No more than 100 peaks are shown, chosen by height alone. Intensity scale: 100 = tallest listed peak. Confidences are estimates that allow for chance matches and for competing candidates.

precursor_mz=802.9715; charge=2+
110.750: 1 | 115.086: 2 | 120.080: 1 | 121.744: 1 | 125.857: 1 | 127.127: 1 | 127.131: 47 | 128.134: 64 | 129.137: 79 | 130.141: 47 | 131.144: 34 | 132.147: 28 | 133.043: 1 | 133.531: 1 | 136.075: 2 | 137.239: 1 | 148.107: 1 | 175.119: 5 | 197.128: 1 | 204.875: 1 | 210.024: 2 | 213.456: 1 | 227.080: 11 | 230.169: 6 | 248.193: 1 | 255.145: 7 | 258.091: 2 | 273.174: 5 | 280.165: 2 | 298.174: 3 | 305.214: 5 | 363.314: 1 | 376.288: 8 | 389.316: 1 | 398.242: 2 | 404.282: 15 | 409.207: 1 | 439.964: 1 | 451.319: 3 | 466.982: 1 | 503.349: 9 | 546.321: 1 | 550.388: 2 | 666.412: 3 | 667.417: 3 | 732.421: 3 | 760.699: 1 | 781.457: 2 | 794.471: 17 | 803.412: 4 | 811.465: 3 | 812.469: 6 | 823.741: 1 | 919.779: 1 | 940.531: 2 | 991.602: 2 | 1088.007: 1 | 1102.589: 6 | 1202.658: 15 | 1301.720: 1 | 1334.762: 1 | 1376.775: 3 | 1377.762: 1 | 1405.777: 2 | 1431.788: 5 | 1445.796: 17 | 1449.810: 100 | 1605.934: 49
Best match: [TMTpro]-VVYQPVTIEPR (firm)
PTMs: a TMTpro tag on the N-terminus | Formula: C68[13C]7H122N16[15N]2O20 | Monoisotopic mass: 1603.9258 Da | Mass error: +1.6 ppm | Share of listed intensity explained: 58% | Bonds covered: 5 of 10 | Observed mass: 1603.928 Da
Marked peaks: 129.137 tag reporter, 128.134 tag reporter, 127.131 tag reporter, 130.141 tag reporter, 131.144 tag reporter, 132.147 tag reporter, 794.471 b4, 404.282 b1, 503.349 b2, 376.288 a1, 255.145 y2-17, 1102.589 y9, 305.214 intact tag, 175.119 y1, 811.465 y7, 666.412 b3, 298.174 internal PVT, 136.075 Y immonium, 280.165 internal PVT-18, 127.127 tag reporter

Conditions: The digestion used trypsin. Instrument = Orbitrap Exploris 480. Multiply charged fragments may be listed at their singly charged m/z, since the data were charge-deconvoluted.